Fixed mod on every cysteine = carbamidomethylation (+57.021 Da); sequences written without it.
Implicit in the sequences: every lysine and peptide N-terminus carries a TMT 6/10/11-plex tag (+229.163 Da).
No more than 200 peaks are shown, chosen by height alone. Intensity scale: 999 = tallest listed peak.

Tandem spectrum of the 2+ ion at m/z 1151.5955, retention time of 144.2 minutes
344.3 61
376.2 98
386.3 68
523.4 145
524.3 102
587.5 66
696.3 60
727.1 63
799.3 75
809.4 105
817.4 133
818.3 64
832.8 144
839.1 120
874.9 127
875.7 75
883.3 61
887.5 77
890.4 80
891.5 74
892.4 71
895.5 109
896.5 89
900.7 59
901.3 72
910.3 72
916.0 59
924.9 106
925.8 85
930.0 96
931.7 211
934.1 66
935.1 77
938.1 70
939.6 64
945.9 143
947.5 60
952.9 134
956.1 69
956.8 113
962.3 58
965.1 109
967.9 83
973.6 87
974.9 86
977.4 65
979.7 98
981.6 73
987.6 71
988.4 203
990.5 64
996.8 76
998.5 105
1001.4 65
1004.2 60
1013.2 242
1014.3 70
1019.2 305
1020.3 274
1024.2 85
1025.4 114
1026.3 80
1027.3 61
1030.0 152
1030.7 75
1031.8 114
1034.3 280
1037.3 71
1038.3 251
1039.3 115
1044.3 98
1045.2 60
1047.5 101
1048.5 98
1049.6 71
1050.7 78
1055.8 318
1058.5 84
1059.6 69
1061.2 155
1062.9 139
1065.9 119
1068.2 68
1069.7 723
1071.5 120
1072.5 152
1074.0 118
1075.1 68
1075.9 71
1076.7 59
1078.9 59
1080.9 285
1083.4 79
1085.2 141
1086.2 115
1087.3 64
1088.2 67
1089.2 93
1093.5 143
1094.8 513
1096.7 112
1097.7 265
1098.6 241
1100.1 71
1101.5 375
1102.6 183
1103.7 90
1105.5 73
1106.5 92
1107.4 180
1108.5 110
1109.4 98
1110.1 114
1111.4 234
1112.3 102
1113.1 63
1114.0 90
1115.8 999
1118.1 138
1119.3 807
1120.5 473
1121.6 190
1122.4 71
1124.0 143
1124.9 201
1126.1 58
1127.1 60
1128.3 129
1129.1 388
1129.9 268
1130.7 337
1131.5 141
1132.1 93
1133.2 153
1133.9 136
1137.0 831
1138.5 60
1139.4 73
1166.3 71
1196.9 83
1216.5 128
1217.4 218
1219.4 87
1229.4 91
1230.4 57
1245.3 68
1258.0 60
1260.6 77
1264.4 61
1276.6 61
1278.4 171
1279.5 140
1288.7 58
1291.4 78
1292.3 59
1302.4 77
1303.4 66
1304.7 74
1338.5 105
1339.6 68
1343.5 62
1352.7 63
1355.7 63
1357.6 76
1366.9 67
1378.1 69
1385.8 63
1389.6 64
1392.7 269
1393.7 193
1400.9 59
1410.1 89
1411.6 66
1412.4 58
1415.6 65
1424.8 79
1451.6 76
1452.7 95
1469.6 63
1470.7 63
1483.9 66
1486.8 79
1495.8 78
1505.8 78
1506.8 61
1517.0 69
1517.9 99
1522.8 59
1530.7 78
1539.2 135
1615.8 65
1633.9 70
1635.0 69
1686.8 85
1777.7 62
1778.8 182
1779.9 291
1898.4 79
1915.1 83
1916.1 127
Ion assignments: no assignments
Top candidate: no reliable match
Measured neutral mass: 2301.176 Da

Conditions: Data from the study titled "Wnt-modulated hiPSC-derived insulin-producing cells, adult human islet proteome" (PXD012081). Origin (species): Homo sapiens. Experimental condition: run type: fraction series; material: hiPSC-derived pancreatic endocrine cells and adult pancreatic islets (mixed in TMT pool); extract: basic pH reversed-phase peptide fraction. The sample was digested using trypsin. Spectra from Orbitrap Fusion, fragmentation method CID. Expect fragment mass errors of up to 0.5 m/z.